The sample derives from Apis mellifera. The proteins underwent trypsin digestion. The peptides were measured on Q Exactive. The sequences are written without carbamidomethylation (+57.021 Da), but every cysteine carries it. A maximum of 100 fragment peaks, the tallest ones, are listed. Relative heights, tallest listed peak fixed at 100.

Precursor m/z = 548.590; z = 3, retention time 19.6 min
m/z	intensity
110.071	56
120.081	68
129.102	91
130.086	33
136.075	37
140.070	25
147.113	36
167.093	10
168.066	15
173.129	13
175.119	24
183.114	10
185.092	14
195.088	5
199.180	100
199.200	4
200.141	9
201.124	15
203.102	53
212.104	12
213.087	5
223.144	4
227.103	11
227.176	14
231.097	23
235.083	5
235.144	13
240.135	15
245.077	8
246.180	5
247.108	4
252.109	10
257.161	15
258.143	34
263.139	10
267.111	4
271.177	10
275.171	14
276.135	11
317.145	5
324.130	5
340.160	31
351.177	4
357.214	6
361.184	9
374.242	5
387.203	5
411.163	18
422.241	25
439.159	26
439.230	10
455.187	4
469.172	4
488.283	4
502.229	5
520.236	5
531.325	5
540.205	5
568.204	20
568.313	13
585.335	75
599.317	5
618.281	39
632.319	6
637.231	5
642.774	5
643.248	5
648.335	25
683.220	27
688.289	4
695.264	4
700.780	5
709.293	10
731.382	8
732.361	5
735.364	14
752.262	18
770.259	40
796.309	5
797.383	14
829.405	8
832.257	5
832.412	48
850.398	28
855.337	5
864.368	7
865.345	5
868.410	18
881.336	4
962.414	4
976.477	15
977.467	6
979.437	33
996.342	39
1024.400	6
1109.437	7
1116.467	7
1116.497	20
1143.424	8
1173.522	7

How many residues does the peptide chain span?
14 residues long.

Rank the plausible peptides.
1. LIDEGHEDSPEFQK (prob. 99%)

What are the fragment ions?
110.07 imm(H) | 120.08 imm(F) | 129.10 y1-H2O | 130.09 y1-NH3 | 147.11 y1 | 199.18 a2 | 227.18 b2 | 257.16 y2-H2O | 258.14 y2-NH3 | 275.17 y2 | 324.13 int EGH | 422.24 y3 | 439.16 int DEGH | 469.17 int HEDS | 502.23 int PEFQ | 642.77 y11-H2O^2+ | 648.34 y5 | 700.78 y12-NH3^2+ | 709.29 y12^2+ | 735.36 y6 | 850.40 y7 | 962.41 y8-NH3 | 979.44 y8 | 1116.50 y9 | 1173.52 y10